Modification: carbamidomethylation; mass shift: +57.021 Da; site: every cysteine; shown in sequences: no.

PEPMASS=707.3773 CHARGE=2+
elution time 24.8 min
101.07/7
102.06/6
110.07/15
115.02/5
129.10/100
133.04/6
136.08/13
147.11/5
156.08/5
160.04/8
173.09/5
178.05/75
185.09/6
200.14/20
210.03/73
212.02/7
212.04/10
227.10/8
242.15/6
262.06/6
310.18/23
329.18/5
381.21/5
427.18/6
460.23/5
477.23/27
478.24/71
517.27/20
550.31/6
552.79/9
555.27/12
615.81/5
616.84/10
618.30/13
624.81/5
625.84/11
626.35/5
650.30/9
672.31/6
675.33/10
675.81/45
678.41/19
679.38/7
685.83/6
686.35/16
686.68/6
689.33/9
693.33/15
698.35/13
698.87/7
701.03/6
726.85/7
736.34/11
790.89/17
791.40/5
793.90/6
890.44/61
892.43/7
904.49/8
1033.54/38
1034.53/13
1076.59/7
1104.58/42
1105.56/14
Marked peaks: 310.18 is y2 | 381.21 is y3 | 736.34 is y6 | 678.41 is b6 | 904.49 is b8 | 1033.54 is b9 | 517.27 is b9^2+ | 1104.58 is b10 | 552.79 is b10^2+ | 616.84 is b11^2+ | 1076.59 is a10 | 698.87 is prec-NH3^2+ | 329.18 is int(EAK) | 427.18 is int(PEEA) | 555.27 is int(PEEAK) | 102.06 is immonium E | 110.07 is immonium H | 136.08 is immonium Y
Assignment: AVHRITPEEAKY 90%
Elemental formula: C63H100N18O19; Calculated monoisotopic mass: 1412.7412 Da; Mass error: -0.8 ppm; Share of listed intensity explained: 25%; Backbone bonds with an ion: 5 of 11; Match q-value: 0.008; Protein: Small ribosomal subunit protein eS4, X isoform (RPS4X, P62701); Protein positions: 110-121

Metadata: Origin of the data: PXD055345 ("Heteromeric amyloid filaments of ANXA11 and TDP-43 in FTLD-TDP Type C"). The biological material was derived from Homo sapiens. The digest was prepared with chymotrypsin. The spectra come from Q Exactive Plus, and fragmentation was by HCD.